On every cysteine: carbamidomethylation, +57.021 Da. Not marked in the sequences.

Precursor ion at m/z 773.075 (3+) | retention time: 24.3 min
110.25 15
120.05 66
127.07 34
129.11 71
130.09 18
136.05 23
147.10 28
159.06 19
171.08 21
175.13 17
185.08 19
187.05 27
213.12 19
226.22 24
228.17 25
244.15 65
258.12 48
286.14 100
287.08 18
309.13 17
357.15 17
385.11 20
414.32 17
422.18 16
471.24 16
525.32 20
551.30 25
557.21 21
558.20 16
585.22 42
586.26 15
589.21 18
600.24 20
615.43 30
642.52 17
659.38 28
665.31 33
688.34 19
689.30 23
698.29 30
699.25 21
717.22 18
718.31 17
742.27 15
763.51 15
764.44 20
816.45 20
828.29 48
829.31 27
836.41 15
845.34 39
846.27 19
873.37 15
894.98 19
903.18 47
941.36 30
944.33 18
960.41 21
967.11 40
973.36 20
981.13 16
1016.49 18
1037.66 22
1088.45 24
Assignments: 147.10: y1; 244.15: y2; 357.15: y3; 665.31: y6; 828.29: y7; 941.36: y8; 471.24: y8^2; 1088.45: y9; 903.18: y15^2; 967.11: y16^2; 1016.49: y17^2; 286.14: b2; 385.11: b3; 973.36: b8; 551.30: b9^2; 615.43: b10^2; 689.30: b11^2; 981.13: b16^2; 1037.66: b17^2; 129.11: y1-18; 258.12: a2; 816.45: a7; 120.05: imm(F); 136.05: imm(Y); 159.06: imm(W); 829.31: y7 M+1
Rank 1: VWVKPSFEQQFLYGNHIPK (prob. 0.99)
Mods: none
Molecular formula: C112H161N27O27
Monoisotopic mass: 2316.2055 Da
Backbone bonds with an ion: 12 of 18
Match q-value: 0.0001
Organism: Drosophila melanogaster
Precursor neutral mass: 2316.203 Da

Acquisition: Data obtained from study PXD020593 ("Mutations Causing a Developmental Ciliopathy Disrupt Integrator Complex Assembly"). The study's record names Drosophila melanogaster and Homo sapiens. Experimental condition: strain: S2. The protein sample was treated with trypsin for digestion. Data acquired on Orbitrap Fusion. MS2 resolution: low (0.5 m/z tolerance).